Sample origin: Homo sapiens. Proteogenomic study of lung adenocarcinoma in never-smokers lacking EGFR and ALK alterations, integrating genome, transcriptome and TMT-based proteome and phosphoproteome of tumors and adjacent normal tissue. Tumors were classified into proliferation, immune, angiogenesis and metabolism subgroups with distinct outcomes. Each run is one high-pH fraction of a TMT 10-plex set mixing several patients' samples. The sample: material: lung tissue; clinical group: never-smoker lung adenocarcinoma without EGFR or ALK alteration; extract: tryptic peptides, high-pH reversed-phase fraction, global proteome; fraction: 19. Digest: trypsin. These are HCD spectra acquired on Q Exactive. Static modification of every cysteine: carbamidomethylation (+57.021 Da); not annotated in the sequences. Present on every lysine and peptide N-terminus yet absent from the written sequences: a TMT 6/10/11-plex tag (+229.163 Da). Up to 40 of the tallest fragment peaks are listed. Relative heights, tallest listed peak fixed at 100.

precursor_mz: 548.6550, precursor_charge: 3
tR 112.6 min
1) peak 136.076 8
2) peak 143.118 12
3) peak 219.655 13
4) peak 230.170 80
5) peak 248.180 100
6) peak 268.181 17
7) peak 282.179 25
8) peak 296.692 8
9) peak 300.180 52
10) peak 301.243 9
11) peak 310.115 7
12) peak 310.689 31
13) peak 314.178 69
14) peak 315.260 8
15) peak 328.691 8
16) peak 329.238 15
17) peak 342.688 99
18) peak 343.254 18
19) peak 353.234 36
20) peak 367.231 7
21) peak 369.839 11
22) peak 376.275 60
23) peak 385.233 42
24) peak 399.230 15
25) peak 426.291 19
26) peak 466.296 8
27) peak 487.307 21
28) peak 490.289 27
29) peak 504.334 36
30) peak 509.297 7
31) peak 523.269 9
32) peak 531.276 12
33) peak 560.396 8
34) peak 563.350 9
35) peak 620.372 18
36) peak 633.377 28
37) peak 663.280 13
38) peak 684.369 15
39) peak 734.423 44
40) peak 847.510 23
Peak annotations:
230.170 intact tag
314.178 b(3)++
315.260 a(1)
342.688 b(4)++
343.254 b(1)
376.275 y(1)
399.230 b(5)++
426.291 b(2)-CH4SO
487.307 y(2)-NH3
490.289 b(2)
504.334 y(2)
563.350 b(3)-CH4SO
620.372 b(4)-CH4SO
633.377 y(3)
684.369 b(4)
734.423 y(4)
847.510 y(5)
Call: LM[Oxidation]HGILTEQK
Est. probability: 0.99
Modified residues: oxidation on M2 | Molecular formula: C67[13C]8H128N16[15N]2O20S | Precursor error: -3.1 ppm | Share of listed intensity explained: 56% | Bond coverage: 9 of 9 | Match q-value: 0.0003 | Protein: Estradiol 17-beta-dehydrogenase 11 (HSD17B11, Q8NBQ5) | Location: 246-255 | Organism: Homo sapiens | Stretches of unproven order: none